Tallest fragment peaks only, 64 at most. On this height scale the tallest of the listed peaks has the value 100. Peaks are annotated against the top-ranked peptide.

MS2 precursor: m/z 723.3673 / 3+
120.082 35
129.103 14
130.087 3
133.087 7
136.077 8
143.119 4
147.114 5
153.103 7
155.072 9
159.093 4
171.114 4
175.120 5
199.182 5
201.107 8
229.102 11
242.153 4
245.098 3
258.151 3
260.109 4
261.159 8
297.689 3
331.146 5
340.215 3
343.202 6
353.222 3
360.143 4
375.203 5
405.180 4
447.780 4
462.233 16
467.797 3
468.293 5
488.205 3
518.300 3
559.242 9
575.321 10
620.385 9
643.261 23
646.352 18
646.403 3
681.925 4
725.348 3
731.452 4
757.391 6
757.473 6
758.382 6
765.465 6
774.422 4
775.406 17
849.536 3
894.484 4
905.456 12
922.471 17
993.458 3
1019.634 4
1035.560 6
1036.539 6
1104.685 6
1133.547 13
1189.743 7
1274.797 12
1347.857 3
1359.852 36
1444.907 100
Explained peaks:
- 147.114: y1 +K
- 261.159: y2 +N
- 375.203: y3 +N
- 462.233: y4 +S
- 575.321: y5 +I
- 646.352: y6 +A
- 774.422: y7 +Q
- 905.456: y8 +M
- 1133.547: y10 +PM
- 518.300: b4
- 775.406: b6 +EQ
- 922.471: b7 +F
- 1035.560: b8 +L
- 129.103: y1-H2O
- 130.087: y1-NH3
- 353.222: b3-H2O
- 757.391: b6-H2O
- 758.382: b6-NH3
- 894.484: a7
- 331.146: int(MQA)
- 360.143: int(PMM)
- 405.180: int(FEQ)
- 488.205: int(PMMQ)
- 559.242: int(PMMQA)
- 120.082: immonium F
What it could be:
- KIEFEQFLPMMQAISNNK, probability 99%
PTMs: none | Elemental formula: C97H154N24O28S2 | Theoretical neutral mass: 2167.0806 Da | Precursor mass error: -0.2 ppm | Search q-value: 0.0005 | Source protein: Myosin light chain 1/3, skeletal muscle isoform (MYL1, P05976) | Observed mass: 2167.080 Da | Order not fixed by the main ion series: K1-F4, E5-Q6, P9-M10

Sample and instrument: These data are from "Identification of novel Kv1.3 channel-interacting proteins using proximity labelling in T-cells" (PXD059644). Species of origin: Homo sapiens. Enzymatic digestion was performed using trypsin. The peptides were measured on Q Exactive. Where isotope peaks gave a fragment's charge, it was converted to its singly charged m/z.